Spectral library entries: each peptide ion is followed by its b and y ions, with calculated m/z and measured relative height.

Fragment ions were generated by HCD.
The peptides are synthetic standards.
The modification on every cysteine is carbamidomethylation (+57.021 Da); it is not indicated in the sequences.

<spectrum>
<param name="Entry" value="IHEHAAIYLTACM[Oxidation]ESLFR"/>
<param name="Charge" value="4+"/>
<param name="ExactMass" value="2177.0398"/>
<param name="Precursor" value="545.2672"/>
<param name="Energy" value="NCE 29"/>
<mz_values>1048.5575 958.4121 935.4734 798.3815 772.4100 659.3260 651.3461 643.3062 610.8248 588.2889 575.3062 524.7823 522.3035 479.7097 468.2403 435.2714 399.6944 386.7086 330.1666 322.1874 294.6481 251.1503 175.1190 173.0888</mz_values>
<intensity_values>0.130 0.240 0.411 0.561 0.560 0.366 0.874 0.229 0.089 0.093 0.369 0.495 1.000 0.205 0.795 0.393 0.189 0.336 0.319 0.304 0.192 0.147 0.282 0.096</intensity_values>
<annotation>"b9" "y7" "b8" "y6" "b7" "b6" "y5" "y16^3" "b11^2" "b5" "b10^2" "b9^2" "y4" "y7^2" "b8^2" "y3" "y6^2" "b7^2" "b6^2" "y2" "b5^2" "b2" "y1" "b4^3"</annotation>
</spectrum>

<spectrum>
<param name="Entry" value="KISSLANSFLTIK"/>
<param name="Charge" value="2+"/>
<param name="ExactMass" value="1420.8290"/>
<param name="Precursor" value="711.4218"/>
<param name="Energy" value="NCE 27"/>
<mz_values>1293.7413 1275.7307 1180.6572 1162.6466 1093.6252 1061.5990 1006.5931 948.5149 893.5091 822.4720 801.4465 714.4145 708.4291 647.3743 638.3690 621.3970 600.3715 590.8323 581.8270 531.3031 529.3344 474.7611 474.3286 416.2504 401.2269 361.2445 329.2183 260.1969 242.1863 147.1128</mz_values>
<intensity_values>0.283 0.075 1.000 0.172 0.165 0.101 0.108 0.066 0.380 0.177 0.029 0.027 0.095 0.029 0.012 0.051 0.095 0.013 0.059 0.013 0.146 0.010 0.075 0.046 0.012 0.194 0.083 0.165 0.262 0.202</intensity_values>
<annotation>"y12" "b12" "y11" "b11" "y10" "b10" "y9" "b9" "y8" "y7" "b8" "b7" "y6" "y12^2" "b12^2" "y5" "b6" "y11^2" "b11^2" "b10^2" "b5" "b9^2" "y4" "b4" "b8^2" "y3" "b3" "y2" "b2" "y1"</annotation>
</spectrum>

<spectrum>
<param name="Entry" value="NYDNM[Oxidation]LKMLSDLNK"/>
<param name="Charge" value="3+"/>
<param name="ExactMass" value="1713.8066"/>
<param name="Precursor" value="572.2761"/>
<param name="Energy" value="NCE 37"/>
<mz_values>1061.6023 948.5182 820.4233 719.3574 689.3828 604.8225 576.2988 531.3048 489.2667 374.2398 278.1135 261.1557 147.1128</mz_values>
<intensity_values>0.103 0.258 0.613 0.104 0.531 0.092 0.834 0.115 0.237 0.554 0.079 0.685 1.000</intensity_values>
<annotation>"y9" "y8" "y7" "y12^2" "y6" "y10^2" "y5" "y9^2" "y4" "y3" "b2" "y2" "y1"</annotation>
</spectrum>

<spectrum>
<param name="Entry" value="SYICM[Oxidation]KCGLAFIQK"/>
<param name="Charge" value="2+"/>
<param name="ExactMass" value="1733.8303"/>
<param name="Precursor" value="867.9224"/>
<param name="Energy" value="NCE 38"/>
<mz_values>1064.5922 936.4971 776.4665 606.3610 535.3239 388.2554 364.1867 275.1714 251.1026 147.1128</mz_values>
<intensity_values>0.157 0.169 0.132 0.253 0.199 0.200 0.244 0.268 1.000 0.310</intensity_values>
<annotation>"y9" "y8" "y7" "y5" "y4" "y3" "b3" "y2" "b2" "y1"</annotation>
</spectrum>

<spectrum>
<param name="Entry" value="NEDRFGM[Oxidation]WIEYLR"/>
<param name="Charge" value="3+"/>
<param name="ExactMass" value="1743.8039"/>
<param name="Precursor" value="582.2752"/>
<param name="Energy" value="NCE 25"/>
<mz_values>1165.5095 1052.4254 879.4723 866.3461 815.8878 751.3665 693.8530 693.3930 662.2892 647.7797 583.2584 580.3090 526.7164 515.2208 513.7575 451.2664 440.2398 433.6767 360.1590 347.2001 288.2030 244.0928 175.1190</mz_values>
<intensity_values>0.008 0.139 0.162 0.213 0.159 0.605 0.044 0.284 0.013 0.012 0.047 1.000 0.145 0.025 0.026 0.175 0.046 0.079 0.006 0.061 0.033 0.092 0.046</intensity_values>
<annotation>"b9" "b8" "y6" "b7" "y12^2" "y11^2" "y10^2" "y5" "b5" "b10^2" "b9^2" "y4" "b8^2" "b4" "y7^2" "y3" "y6^2" "b7^2" "b6^2" "y5^2" "y2" "b2" "y1"</annotation>
</spectrum>

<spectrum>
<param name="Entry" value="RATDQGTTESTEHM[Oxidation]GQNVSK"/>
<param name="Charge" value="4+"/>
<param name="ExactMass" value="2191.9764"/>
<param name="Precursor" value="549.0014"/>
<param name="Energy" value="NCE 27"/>
<mz_values>811.3597 782.8490 779.3716 732.3252 730.3478 681.8013 632.3362 629.3002 617.2800 572.2787 541.2422 524.2387 444.2201 365.6776 315.1537 286.6430 234.1448</mz_values>
<intensity_values>0.252 0.115 0.161 1.000 0.181 0.437 0.118 0.339 0.686 0.270 0.129 0.209 0.373 0.094 0.094 0.120 0.097</intensity_values>
<annotation>"y15^2" "y14^2" "y7" "y13^2" "b7" "y12^2" "y6" "b6" "y11^2" "b5" "y15^3" "b10^2" "b4" "b7^2" "b6^2" "b5^2" "y2"</annotation>
</spectrum>

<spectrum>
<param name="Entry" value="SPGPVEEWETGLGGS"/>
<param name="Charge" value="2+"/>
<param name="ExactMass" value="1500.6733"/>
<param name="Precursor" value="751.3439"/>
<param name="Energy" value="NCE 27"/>
<mz_values>1282.5950 1169.5110 1112.4895 1011.4418 882.3992 696.3199 491.2460 390.1983 220.0928 106.0499</mz_values>
<intensity_values>0.401 1.000 0.215 0.412 0.193 0.292 0.248 0.168 0.175 0.190</intensity_values>
<annotation>"b12" "b11" "b10" "b9" "b8" "b7" "y6" "y5" "y3" "y1"</annotation>
</spectrum>

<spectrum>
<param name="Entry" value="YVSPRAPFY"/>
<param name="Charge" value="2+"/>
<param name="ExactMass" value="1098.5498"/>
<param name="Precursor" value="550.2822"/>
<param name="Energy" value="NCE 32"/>
<mz_values>936.4938 918.4832 837.4254 771.4148 750.3933 674.3621 653.3406 603.3250 497.2395 426.2024 419.2163 375.7003 350.1711 337.6847 329.1496 263.1390 182.0812</mz_values>
<intensity_values>0.105 0.070 1.000 0.003 0.251 0.053 0.027 0.014 0.014 0.034 0.005 0.006 0.025 0.004 0.012 0.148 0.102</intensity_values>
<annotation>"y8" "b8" "y7" "b7" "y6" "b6" "y5" "b5" "y4" "y3" "y7^2" "y6^2" "b3" "b6^2" "y2" "b2" "y1"</annotation>
</spectrum>

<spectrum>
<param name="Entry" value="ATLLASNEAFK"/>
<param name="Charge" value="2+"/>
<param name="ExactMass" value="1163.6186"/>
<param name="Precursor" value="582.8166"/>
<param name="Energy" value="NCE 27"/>
<mz_values>992.5411 879.4570 766.3730 695.3359 608.3038 496.7742 470.2973 440.2322 399.2602 365.2183 294.1812 286.1761 173.0921 147.1128</mz_values>
<intensity_values>0.242 0.621 1.000 0.354 0.046 0.120 0.038 0.046 0.087 0.027 0.027 0.164 0.096 0.033</intensity_values>
<annotation>"y9" "y8" "y7" "y6" "y5" "y9^2" "b5" "y8^2" "b4" "y3" "y2" "b3" "b2" "y1"</annotation>
</spectrum>

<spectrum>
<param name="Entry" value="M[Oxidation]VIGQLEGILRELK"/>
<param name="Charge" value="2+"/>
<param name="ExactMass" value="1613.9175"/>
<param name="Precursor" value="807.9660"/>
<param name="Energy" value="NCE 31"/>
<mz_values>1468.8192 1368.8209 1355.7351 1255.7368 1226.6925 1198.7155 1070.6569 957.5728 844.4233 828.5302 787.4019 771.5087 734.4483 684.9141 678.3712 628.3721 599.8613 535.8320 417.2166 389.2395 360.1952 260.1969 247.1111 147.1128</mz_values>
<intensity_values>0.080 0.454 0.079 1.000 0.024 0.209 0.454 0.479 0.032 0.501 0.048 0.053 0.047 0.583 0.155 0.258 0.042 0.019 0.057 0.053 0.669 0.185 0.599 0.156</intensity_values>
<annotation>"b13" "y12" "b12" "y11" "b11" "y10" "y9" "y8" "b8" "y7" "b7" "y6" "y13^2" "y12^2" "b12^2" "y11^2" "y10^2" "y9^2" "b4" "y3" "b3" "y2" "b2" "y1"</annotation>
</spectrum>

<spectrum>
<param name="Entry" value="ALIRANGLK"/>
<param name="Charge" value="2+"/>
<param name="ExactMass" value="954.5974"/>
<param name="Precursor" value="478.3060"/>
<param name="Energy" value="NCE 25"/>
<mz_values>809.4992 771.4835 696.4152 658.3995 639.3937 525.3508 502.2984 454.3136 442.7874 431.2613 386.2454 348.7112 317.2183 260.1969 185.1284 147.1128</mz_values>
<intensity_values>1.000 0.144 0.386 0.057 0.091 0.032 0.039 0.025 0.058 0.026 0.094 0.049 0.045 0.067 0.094 0.723</intensity_values>
<annotation>"b8" "y7" "b7" "y6" "b6" "b5" "y5" "b4" "y8^2" "y4" "y7^2" "b7^2" "y3" "y2" "b2" "y1"</annotation>
</spectrum>

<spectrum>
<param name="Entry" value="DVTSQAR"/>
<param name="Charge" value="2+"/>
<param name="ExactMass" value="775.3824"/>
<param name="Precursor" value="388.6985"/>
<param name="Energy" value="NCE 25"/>
<mz_values>562.2944 461.2467 374.2146 316.1503 281.6508 246.1561 215.1026 175.1190</mz_values>
<intensity_values>1.000 0.205 0.049 0.028 0.049 0.025 0.189 0.047</intensity_values>
<annotation>"y5" "y4" "y3" "b3" "y5^2" "y2" "b2" "y1"</annotation>
</spectrum>